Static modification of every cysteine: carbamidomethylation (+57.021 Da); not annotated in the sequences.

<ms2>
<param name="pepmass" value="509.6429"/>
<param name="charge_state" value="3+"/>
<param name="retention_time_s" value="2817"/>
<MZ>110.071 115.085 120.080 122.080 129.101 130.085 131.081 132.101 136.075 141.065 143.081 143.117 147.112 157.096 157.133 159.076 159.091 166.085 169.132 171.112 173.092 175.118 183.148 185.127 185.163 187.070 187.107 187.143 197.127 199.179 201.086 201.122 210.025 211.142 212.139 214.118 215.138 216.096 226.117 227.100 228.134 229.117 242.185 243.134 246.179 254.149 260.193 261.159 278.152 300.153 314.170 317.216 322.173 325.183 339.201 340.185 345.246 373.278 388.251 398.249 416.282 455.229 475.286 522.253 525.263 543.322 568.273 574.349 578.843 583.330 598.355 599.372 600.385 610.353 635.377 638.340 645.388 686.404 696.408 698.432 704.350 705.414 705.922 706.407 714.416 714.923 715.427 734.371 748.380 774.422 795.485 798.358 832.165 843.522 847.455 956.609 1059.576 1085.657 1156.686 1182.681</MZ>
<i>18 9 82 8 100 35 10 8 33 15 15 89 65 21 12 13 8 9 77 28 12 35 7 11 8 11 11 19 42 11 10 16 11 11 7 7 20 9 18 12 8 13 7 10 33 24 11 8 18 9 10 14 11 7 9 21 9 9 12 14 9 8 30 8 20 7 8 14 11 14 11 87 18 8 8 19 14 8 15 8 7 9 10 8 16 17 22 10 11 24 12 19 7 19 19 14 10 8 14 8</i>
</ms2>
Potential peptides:
* VGTLAELKDALAVVK | 99%
Calculated monoisotopic mass: 1525.9079 Da; Matched intensity: 26%; Backbone bonds with an ion: 12 of 14; Measured neutral mass: 1525.907 Da; Order not shown by the fragments: D9-L11
Fragment ions:
129.101 → a2
147.112 → y1
130.085 → y1-NH3
246.179 → y2
715.427 → y7
157.096 → b2
843.522 → y8
714.923 → y14++ isotope
714.416 → y14++
583.330 → b12-NH3++
956.609 → y9
1156.686 → y11
578.843 → y11++
314.170 → int. LAE
705.414 → y14-H2O++
416.282 → y4
345.246 → y3
300.153 → int. DAL
635.377 → y12++
1085.657 → y10
1182.681 → b12
543.322 → y10++

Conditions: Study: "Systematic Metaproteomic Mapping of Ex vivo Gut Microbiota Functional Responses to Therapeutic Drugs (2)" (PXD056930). The sample: organism: human gut metagenome; material: feces (ex vivo cultured gut microbiota). For digestion, trypsin was used. Instrument and fragmentation method: Orbitrap Exploris 480, HCD.